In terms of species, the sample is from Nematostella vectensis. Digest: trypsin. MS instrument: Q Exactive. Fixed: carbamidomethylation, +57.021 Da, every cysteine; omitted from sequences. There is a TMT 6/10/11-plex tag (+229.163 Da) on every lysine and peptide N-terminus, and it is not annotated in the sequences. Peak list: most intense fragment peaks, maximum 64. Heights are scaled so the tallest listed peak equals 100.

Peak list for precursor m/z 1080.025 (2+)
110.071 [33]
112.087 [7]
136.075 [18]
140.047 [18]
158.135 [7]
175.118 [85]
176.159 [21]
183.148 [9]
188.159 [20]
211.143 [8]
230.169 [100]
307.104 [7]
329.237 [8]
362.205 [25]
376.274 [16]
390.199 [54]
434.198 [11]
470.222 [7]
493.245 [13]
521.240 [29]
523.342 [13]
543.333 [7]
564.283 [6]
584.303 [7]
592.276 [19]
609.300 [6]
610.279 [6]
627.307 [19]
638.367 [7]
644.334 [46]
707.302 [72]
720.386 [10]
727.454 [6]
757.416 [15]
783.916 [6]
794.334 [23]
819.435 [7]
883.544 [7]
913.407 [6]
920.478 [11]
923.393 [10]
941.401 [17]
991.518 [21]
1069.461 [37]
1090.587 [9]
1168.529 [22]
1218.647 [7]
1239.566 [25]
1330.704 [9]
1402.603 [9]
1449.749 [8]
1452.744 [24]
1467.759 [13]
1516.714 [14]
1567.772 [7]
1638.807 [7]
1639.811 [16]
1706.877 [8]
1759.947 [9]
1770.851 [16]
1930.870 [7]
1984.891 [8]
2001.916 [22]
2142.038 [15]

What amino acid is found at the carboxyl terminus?
Residue: arginine (R).

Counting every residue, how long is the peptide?
It contains 17 residues.

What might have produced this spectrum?
CMADSFQVAYLPLGSDR
Posterior probability: 0.99

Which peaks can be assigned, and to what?
112.087: immonium R-NH3 | 136.075: immonium Y | 175.118: y1 | 183.148: int LP-CO | 211.143: int LP | 230.169: cleaved tag | 362.205: a1 | 390.199: b1 | 434.198: y4 | 470.222: int PLGSD | 493.245: a2 | 521.240: b2 | 564.283: a3 | 592.276: b3 | 627.307: y6-NH3 | 644.334: y6 | 707.302: b4 | 757.416: y7 | 794.334: b5 | 913.407: a6 | 920.478: y8 | 923.393: b6-H2O | 941.401: b6 | 991.518: y9 | 1069.461: b7 | 1090.587: y10 | 1168.529: b8 | 1218.647: y11 | 1239.566: b9 | 1452.744: y13 | 1567.772: y14 | 1638.807: y15

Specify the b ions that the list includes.
b1, b2, b3, b4, b5, b6, b7, b8 and b9.